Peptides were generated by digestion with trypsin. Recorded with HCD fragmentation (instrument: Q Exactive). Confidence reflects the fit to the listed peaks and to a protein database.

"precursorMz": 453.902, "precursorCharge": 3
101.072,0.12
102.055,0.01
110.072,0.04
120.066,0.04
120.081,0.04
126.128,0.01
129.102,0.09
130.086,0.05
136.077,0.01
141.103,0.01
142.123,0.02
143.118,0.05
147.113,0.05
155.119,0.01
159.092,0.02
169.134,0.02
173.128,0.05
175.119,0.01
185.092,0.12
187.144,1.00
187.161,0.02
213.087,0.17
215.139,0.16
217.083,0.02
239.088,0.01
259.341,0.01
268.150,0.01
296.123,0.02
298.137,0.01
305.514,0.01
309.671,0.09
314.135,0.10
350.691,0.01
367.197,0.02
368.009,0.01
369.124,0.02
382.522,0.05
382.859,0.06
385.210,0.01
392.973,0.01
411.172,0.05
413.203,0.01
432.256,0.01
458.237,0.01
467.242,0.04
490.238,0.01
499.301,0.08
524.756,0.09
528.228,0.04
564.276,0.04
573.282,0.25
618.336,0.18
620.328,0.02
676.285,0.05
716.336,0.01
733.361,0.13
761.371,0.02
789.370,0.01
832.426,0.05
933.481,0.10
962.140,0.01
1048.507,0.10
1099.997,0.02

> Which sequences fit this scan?
TLPDTVDWREK
Estimated confidence: 99%
Other candidates: none close

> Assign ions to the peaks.
a2 at 187.14 | y9²⁺ at 573.28 | y4 at 618.34 | int PD at 213.09 | b2 at 215.14 | y5 at 733.36 | int PD-CO at 185.09 | int PDT at 314.14 | y7 at 933.48 | y8 at 1048.51 | y4²⁺ at 309.67 | y8²⁺ at 524.76 | y1-H2O at 129.10 | y9³⁺ 13C at 382.86 | y1 at 147.11 | y6 at 832.43 | y1-NH3 at 130.09 | y9³⁺ at 382.52 | y7²⁺ at 467.24 | y9-H2O²⁺ at 564.28 | int PDTVD at 528.23 | immonium W at 159.09 | int DT at 217.08 | int PDT-H2O at 296.12 | y3 at 432.26 | int PDTV at 413.20 | y7-H2O²⁺ at 458.24 | y5-NH3 at 716.34 | immonium E at 102.06